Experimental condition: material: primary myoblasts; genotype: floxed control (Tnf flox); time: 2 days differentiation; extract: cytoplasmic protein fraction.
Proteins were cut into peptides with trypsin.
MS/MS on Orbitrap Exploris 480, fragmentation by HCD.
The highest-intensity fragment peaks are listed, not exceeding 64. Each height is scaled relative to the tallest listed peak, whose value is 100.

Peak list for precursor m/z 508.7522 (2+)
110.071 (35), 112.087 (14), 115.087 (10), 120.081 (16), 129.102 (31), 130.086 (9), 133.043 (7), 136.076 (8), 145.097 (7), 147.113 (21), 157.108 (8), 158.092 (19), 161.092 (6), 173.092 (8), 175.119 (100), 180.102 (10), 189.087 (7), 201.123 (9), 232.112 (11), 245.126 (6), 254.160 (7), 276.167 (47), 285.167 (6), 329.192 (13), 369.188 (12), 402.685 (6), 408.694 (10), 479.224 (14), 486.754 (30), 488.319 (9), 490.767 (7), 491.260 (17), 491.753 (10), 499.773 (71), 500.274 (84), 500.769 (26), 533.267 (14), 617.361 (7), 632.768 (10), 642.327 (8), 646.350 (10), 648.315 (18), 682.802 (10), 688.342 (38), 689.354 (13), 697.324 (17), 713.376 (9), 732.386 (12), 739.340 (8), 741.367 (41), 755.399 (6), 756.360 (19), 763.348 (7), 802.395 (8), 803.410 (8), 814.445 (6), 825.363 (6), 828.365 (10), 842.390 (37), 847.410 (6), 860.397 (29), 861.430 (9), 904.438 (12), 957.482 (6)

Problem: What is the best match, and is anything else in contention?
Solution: RPDLNMDR
Match confidence: 95%

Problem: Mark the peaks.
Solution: y1 at 175.119 | b7 at 842.390 | y7 at 860.397 | y1-NH3 at 158.092 | y5 at 648.315 | immonium R-NH3 at 112.087 | b3 at 369.188 | y1-H2O at 157.108 | b2 at 254.160 | y6 at 763.348 | b7-NH3 at 825.363